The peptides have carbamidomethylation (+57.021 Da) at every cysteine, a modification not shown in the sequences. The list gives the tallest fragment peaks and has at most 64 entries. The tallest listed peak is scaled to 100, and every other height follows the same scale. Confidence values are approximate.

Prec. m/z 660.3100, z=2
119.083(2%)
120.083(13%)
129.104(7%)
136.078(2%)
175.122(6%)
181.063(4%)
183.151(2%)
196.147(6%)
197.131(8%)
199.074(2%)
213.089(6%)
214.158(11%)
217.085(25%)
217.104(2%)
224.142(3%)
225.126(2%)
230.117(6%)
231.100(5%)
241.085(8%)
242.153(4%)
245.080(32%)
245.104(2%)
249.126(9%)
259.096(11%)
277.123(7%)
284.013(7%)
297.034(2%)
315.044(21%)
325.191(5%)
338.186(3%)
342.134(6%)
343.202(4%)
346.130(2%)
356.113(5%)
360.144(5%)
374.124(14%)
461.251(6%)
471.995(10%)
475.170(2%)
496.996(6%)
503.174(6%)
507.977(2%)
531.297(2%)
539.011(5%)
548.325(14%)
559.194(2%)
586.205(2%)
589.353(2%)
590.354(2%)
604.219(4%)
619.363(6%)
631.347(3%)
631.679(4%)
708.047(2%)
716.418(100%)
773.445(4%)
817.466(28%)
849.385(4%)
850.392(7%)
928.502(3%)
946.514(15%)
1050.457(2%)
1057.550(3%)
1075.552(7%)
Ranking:
1. DEEETPAPIYR 90%
Modified residues: none; Monoisotopic mass: 1318.6041 Da; Mass error: +1.0 ppm; Share of listed intensity explained: 62%; Organism: Homo sapiens; Measured neutral mass: 1318.605 Da; Order not fixed by the main ion series: D1-E2, P8-I9
Assignments: imm Y (136.078) | y1 (175.122) | internal ET-H2O (213.089) | a2 (217.085) | internal ET (231.100) | internal EE-H2O (241.085) | b2 (245.080) | internal EE (259.096) | y2 (338.186) | internal EET-H2O (342.134) | a3 (346.130) | b3-H2O (356.113) | internal EET (360.144) | b3 (374.124) | y4-NH3 (531.297) | y4 (548.325) | b5-H2O (586.205) | b5 (604.219) | y5 (619.363) | y6 (716.418) | y7 (817.466) | y8-H2O (928.502) | y8 (946.514) | y9-H2O (1057.550) | y9 (1075.552)

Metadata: The biological material was derived from Homo sapiens. Proteins were subjected to digestion with trypsin. Fragmentation was done with HCD.